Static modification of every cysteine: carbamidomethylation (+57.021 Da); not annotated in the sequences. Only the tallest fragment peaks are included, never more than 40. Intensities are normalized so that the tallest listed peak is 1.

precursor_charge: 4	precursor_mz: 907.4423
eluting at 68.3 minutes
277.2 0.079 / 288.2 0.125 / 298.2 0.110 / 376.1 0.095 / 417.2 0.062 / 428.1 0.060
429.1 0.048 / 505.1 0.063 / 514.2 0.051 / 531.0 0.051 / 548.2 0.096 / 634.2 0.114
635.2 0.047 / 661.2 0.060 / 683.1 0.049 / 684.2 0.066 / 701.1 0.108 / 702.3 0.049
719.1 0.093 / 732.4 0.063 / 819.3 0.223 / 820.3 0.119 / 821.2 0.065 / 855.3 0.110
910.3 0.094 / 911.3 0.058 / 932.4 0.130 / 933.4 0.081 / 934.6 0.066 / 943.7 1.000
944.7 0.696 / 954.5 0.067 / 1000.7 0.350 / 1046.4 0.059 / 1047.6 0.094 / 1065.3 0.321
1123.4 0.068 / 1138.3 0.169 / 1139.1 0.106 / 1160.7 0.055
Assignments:
288.2 → y2
417.2 → y3
548.2 → y4
732.4 → y6
819.3 → y7
932.4 → y8
943.7 → y16^2
1138.3 → y19^2
531.0 → b5
719.1 → b7
514.2 → b5-NH3
701.1 → b7-H2O
820.3 → y7 13C
933.4 → y8 13C
Assignment: QDTADSTPYDEEFEIPYRPNLNVISALMEIR
Estimated probability: 0.90
Formula: C159H244N40O55S
Theoretical neutral mass: 3625.7246 Da
Precursor mass error: +4.3 ppm
Bond coverage: 10 of 30
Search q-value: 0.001
Species: Bacillus subtilis

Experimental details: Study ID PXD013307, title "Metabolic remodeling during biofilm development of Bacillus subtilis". Sample from Bacillus subtilis subsp. subtilis NCIB 3610 = ATCC 6051 = DSM 10. Sample details: strain: NCIB 3610; material: pellicle biofilm cells; time: 28 h. Protease for the digest: trypsin. Acquired with HCD fragmentation. Fragment m/z values are accurate only to about 0.5.